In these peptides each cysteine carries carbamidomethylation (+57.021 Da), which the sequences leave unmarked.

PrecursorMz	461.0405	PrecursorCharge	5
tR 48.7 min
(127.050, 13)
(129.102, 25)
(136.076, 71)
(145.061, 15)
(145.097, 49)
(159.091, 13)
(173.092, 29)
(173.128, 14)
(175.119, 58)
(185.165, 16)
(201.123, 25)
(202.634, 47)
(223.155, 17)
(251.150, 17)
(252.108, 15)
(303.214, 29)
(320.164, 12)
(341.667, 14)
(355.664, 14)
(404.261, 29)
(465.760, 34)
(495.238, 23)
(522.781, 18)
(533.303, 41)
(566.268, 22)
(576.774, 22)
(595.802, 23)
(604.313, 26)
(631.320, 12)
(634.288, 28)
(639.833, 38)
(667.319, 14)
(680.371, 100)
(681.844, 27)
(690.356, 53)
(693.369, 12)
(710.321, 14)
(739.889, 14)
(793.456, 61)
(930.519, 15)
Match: [Carbamyl]-TANKDHLVTAYNHLFETKR
Estimated confidence: secure
Calculated mass: 2300.1662 Da
Precursor error: -0.0 ppm
Matched intensity: 81%
Bond coverage: 14 of 18
Organism: Homo sapiens
Measured neutral mass: 2300.166 Da
Assignments:
  136.076 Y immonium
  145.061 b1
  145.097 TA-CO internal
  173.092 TA internal
  173.128 VT-CO internal
  175.119 y1
  201.123 VT internal
  202.634 y3 2+
  223.155 HL-CO internal
  251.150 HL internal
  252.108 NH internal
  303.214 y2
  355.664 b6 2+
  404.261 y3
  465.760 y7 2+
  522.781 y8 2+
  533.303 y4
  595.802 y9-NH3 2+
  604.313 y9 2+
  631.320 y10-NH3 2+
  639.833 y10 2+
  680.371 y5
  681.844 y11-NH3 2+
  690.356 y11 2+
  710.321 b6
  739.889 y12 2+
  793.456 y6
  930.519 y7

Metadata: The sample originates from Homo sapiens. The sample: clinical group: histologically normal; time: fetal; material: ovary; extract: basic reversed-phase peptide fractionation; method: basic reversed-phase fractionation, LTQ Orbitrap Elite; fraction: 14. The protein sample was treated with trypsin for digestion. Fragmentation = HCD.